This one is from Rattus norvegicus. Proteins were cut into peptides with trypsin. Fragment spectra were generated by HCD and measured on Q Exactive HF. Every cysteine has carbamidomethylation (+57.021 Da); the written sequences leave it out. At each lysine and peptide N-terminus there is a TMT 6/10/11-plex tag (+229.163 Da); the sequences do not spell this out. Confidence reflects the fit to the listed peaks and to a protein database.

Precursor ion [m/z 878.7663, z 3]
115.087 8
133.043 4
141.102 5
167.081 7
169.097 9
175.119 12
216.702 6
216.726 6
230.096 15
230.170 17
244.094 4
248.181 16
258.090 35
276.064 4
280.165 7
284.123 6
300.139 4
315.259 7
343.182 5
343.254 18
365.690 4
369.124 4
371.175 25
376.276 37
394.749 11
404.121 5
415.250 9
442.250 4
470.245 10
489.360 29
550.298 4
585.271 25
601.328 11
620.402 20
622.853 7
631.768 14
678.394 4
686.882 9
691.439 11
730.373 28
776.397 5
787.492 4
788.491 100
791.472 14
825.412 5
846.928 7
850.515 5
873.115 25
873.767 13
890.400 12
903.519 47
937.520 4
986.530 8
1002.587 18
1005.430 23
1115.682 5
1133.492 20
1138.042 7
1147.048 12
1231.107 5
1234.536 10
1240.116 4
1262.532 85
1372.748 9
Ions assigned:
- 376.28: y1
- 489.36: y2
- 620.40: y3
- 691.44: y4
- 788.49: y5
- 394.75: y5^2+
- 903.52: y6
- 1002.59: y7
- 1372.75: y10
- 686.88: y10^2+
- 415.25: b2
- 601.33: b3
- 730.37: b4
- 890.40: b5
- 1005.43: b6
- 1133.49: b7
- 1262.53: b8
- 1234.54: a8
- 141.10: int. PA-CO
- 169.10: int. PA
- 230.10: int. PC-CO
- 244.09: int. DQ
- 258.09: int. PC
- 276.06: int. CD
- 284.12: int. DPA
- 300.14: int. PAM
- 371.18: int. PCL
- 404.12: int. CDQ
- 470.25: int. PCLV
- 585.27: int. PCLVD
- 133.04: immonium C(cam)
- 230.17: tag ion
Peptide matches:
- GQWECDQEPCLVDPAMIK [0.99]
Modified residues: only the fixed ones; Chemical formula: C108[13C]8H182N26[15N]2O35S3; Calculated monoisotopic mass: 2633.2694 Da; Intensity explained: 72%; Cleavages seen: 14 of 17; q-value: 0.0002; Source protein: Tubulointerstitial nephritis antigen-like (Tinagl1, Q9EQT5); Residues: 130-147; Neutral mass: 2633.277 Da